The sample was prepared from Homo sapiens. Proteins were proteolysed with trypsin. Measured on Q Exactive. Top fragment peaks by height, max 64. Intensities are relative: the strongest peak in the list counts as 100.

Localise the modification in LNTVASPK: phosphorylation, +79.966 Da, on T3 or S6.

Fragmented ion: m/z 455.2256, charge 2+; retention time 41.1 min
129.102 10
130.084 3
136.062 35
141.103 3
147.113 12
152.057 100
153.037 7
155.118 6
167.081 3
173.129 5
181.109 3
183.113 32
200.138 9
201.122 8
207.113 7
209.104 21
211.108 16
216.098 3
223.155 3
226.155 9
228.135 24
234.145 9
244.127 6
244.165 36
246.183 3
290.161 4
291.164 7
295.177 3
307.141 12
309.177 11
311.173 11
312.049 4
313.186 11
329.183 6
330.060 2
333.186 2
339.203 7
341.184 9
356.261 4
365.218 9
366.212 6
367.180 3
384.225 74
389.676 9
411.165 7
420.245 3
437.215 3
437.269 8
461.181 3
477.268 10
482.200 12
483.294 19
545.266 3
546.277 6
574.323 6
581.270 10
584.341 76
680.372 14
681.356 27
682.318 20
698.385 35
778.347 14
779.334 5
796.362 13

With the modification at S6, the peptide reads LNTVAS(ph)PK. y3 at 411.165, y4 at 482.200 and y5 at 581.270 will fit S6 but will not fit T3.

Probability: 0.99
Ions assigned: 129.102 [y1-H2O] | 130.084 [y1-NH3] | 147.113 [y1] | 173.129 [int(TV-CO)] | 183.113 [int(TV-H2O)] | 200.138 [a2] | 201.122 [int(TV)] | 211.108 [b2-NH3] | 216.098 [int(NT)] | 226.155 [y2-H2O] | 228.135 [b2] | 244.165 [y2] | 311.173 [b3-H2O] | 313.186 [y3-H3PO4] | 329.183 [b3] | 384.225 [y4-H3PO4] | 389.676 [y7-H2O^2] | 411.165 [y3] | 482.200 [y4] | 483.294 [y5-H3PO4] | 581.270 [y5] | 584.341 [y6-H3PO4] | 682.318 [y6] | 698.385 [y7-H3PO4] | 778.347 [y7-H2O] | 779.334 [y7-NH3] | 796.362 [y7]